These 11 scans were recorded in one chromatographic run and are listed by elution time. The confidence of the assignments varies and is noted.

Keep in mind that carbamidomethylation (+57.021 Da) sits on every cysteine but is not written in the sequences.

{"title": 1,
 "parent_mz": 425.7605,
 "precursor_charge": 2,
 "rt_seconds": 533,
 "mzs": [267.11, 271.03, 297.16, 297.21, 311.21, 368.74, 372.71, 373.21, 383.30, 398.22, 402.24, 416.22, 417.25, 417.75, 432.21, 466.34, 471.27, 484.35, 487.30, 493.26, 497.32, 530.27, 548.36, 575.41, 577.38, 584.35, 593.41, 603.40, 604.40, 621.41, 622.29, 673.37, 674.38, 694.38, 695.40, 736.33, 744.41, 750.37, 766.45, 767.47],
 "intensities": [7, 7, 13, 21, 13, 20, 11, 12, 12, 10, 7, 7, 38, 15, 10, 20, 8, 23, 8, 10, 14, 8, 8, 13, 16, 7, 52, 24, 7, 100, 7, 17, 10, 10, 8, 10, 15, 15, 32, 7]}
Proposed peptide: no reliable match

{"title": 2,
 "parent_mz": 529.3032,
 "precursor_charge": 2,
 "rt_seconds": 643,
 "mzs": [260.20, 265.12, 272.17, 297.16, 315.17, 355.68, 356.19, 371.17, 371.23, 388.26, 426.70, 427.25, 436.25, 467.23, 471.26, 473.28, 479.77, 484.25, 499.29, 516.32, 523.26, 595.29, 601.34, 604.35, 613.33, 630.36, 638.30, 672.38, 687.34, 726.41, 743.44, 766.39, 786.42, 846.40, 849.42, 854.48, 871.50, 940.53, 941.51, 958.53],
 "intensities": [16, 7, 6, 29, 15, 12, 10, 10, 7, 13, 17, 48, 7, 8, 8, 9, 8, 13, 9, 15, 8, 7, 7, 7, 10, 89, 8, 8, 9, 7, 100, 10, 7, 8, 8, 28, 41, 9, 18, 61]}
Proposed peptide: VSQINQQIK 0.99
Fragment assignments: y2 = 260.20, b3-18 = 297.16, b3 = 315.17, internal QIN = 356.19, internal NQQ = 371.17, y3-17 = 371.23, y3 = 388.26, y7^2+ = 436.25, y8-17^2+ = 471.26, y8^2+ = 479.77, internal QINQ = 484.25, y4-17 = 499.29, y4 = 516.32, y5-17 = 613.33, y5 = 630.36, y6-17 = 726.41, y6 = 743.44, y7-17 = 854.48, y7 = 871.50, y8-18 = 940.53, y8-17 = 941.51, y8 = 958.53

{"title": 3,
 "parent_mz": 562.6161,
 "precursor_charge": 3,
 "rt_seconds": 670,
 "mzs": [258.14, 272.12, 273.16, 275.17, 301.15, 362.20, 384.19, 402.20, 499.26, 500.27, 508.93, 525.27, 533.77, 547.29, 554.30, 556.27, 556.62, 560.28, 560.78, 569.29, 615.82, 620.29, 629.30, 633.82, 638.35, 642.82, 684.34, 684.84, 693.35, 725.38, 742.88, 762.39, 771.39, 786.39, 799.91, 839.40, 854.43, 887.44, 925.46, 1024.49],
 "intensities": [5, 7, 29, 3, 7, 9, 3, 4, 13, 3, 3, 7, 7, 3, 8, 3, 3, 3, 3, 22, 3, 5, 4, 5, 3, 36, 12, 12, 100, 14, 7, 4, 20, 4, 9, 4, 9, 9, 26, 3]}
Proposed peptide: SGGVTFAARPQDHSQK 0.99
Fragment assignments: y2-17 = 258.14, a4 = 273.16, y2 = 275.17, b4 = 301.15, y3 = 362.20, b5-18 = 384.19, b5 = 402.20, y4 = 499.26, y9^2+ = 533.77, precursor-18^3+ = 556.62, y10-18^2+ = 560.28, y10-17^2+ = 560.78, y10^2+ = 569.29, y11-18^2+ = 633.82, y11^2+ = 642.82, y12-18^2+ = 684.34, y12-17^2+ = 684.84, y12^2+ = 693.35, y13^2+ = 742.88, y14-18^2+ = 762.39, y14^2+ = 771.39, y15^2+ = 799.91, y7 = 839.40
Probably co-isolated: AEAESLYQSK, 2+, precursor 563.27. Ions: b3 = 272.12, y4 = 525.27, y5 = 638.35, y6 = 725.38, y7 = 854.43, y8 = 925.46

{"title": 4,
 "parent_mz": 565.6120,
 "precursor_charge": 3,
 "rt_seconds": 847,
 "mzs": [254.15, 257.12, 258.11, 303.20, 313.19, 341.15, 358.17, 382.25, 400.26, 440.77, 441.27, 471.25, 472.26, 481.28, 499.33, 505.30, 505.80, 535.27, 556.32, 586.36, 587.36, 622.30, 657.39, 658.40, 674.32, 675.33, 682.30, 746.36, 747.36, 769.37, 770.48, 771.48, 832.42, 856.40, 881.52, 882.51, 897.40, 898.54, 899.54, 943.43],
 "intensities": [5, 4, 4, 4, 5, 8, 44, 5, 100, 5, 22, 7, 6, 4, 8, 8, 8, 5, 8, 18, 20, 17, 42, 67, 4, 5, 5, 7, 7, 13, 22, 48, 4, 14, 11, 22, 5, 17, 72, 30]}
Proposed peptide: LKDLEAQSQDGTFDK 0.60; or other 0.40
Fragment assignments: y6 = 682.30, y8 = 897.40
Probably co-isolated: TQQIASVPVGK, 2+, precursor 564.32. Ions: y3 = 303.20, b3 = 358.17, y4 = 400.26, b4 = 471.25, y5 = 499.33, y6 = 586.36, y7 = 657.39, y8 = 770.48

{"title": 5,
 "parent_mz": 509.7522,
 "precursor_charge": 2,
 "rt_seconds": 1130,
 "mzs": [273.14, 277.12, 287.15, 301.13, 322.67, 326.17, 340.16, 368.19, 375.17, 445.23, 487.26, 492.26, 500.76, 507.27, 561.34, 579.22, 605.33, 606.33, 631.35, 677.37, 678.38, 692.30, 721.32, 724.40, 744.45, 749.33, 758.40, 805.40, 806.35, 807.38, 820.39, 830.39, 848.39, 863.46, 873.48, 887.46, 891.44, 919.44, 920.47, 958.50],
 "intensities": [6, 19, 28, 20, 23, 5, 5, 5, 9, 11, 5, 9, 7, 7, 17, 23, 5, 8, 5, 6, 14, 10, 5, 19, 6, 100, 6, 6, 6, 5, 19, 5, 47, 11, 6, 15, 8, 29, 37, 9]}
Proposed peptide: DGIVCVAER 0.60; or other 0.40
Fragment assignments: no assignments

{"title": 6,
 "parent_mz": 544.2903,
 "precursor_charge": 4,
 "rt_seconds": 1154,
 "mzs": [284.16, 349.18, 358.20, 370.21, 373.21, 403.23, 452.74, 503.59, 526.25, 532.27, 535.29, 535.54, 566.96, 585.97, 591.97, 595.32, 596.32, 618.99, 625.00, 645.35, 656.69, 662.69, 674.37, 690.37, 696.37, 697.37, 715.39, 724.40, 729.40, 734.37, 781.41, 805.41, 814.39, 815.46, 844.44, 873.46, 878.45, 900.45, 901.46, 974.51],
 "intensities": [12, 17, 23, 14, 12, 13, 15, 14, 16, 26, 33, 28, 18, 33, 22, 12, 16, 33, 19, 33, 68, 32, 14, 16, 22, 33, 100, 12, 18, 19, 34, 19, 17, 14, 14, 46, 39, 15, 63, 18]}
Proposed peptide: unassigned
Seems to contain ions of: LKDEEAQVALEVER, 3+, precursor 543.62. Ions: y3 = 403.23, y4 = 532.27, y5 = 645.35, b7 = 814.39, y7 = 815.46

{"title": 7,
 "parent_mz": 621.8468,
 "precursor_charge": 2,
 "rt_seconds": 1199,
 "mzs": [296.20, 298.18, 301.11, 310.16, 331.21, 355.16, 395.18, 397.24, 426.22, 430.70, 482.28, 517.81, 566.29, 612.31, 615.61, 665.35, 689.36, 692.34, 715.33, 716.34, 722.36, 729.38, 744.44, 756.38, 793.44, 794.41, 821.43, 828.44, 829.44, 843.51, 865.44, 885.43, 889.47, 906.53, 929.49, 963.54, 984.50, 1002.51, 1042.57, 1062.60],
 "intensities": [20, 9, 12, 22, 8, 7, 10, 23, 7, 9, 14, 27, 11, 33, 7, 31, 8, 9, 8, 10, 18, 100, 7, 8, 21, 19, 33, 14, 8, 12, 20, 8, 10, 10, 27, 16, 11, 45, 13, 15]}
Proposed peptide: VTITVPAADVEK 0.90
Fragment assignments: b3-18 = 296.20, internal TVP = 298.18, b4-18 = 397.24, y7 = 729.38, y8 = 828.44, y9 = 929.49, y10 = 1042.57

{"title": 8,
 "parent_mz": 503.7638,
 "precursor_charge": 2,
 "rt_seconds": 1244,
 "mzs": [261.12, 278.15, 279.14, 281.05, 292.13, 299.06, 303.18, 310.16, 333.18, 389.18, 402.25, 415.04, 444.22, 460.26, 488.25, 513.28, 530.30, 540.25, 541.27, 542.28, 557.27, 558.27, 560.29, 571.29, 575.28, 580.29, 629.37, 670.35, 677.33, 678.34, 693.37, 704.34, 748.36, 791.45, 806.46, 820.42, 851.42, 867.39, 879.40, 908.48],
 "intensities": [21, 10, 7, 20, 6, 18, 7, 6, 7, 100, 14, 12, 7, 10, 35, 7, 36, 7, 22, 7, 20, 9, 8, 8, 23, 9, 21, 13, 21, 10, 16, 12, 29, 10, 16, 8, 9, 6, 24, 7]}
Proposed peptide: ALQFVDADK 0.40; or other 0.60
Fragment assignments: y3 = 333.18, b4 = 460.26, y6-17 = 677.33
Probably co-isolated: ERYLDAMVQVQR, 3+, precursor 503.26. Ions: y2 = 303.18, y3 = 402.25, y4 = 530.30, y5 = 629.37, b6 = 748.36, b7 = 879.40

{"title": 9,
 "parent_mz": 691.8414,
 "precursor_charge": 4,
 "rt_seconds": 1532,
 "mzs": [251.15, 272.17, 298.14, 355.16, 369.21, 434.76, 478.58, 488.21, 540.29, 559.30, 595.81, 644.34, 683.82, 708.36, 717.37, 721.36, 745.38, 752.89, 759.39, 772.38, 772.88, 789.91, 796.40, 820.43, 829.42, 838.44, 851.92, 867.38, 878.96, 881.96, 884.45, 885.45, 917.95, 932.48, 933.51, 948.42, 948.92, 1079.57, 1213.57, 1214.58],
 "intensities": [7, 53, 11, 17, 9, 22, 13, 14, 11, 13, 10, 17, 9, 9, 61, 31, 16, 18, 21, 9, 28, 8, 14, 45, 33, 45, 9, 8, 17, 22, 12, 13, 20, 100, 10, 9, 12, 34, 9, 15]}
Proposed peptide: unknown

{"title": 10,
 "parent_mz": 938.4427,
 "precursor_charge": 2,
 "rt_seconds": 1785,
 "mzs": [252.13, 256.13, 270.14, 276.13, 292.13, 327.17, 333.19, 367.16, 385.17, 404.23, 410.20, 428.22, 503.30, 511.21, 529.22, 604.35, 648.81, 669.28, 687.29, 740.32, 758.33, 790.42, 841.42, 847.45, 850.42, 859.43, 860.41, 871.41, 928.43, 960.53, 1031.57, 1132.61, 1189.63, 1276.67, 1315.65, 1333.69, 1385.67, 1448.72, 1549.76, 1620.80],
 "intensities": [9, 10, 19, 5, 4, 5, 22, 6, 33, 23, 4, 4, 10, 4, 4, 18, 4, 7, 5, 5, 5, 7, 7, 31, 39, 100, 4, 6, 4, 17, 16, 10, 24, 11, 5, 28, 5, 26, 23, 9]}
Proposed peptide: ATGTSTDNVVGVGM(+15.99)IYQF 0.60; or other 0.40
Fragment assignments: y2-18 = 276.13, b10-18 = 928.43

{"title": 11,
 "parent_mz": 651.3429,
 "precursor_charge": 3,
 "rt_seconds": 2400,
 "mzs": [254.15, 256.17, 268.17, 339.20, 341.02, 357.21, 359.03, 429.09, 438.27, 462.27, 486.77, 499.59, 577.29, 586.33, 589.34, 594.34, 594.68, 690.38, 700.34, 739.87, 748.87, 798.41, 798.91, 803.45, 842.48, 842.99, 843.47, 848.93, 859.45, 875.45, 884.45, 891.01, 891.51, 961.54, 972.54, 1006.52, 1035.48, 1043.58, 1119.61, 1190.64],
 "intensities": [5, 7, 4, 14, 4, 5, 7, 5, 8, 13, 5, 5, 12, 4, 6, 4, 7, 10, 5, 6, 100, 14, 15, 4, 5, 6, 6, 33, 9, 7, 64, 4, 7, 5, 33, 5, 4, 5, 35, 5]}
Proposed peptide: no peptide assigned

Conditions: Protein digestion was performed with trypsin. Note that the data were acquired on Orbitrap Exploris 480 with HCD fragmentation.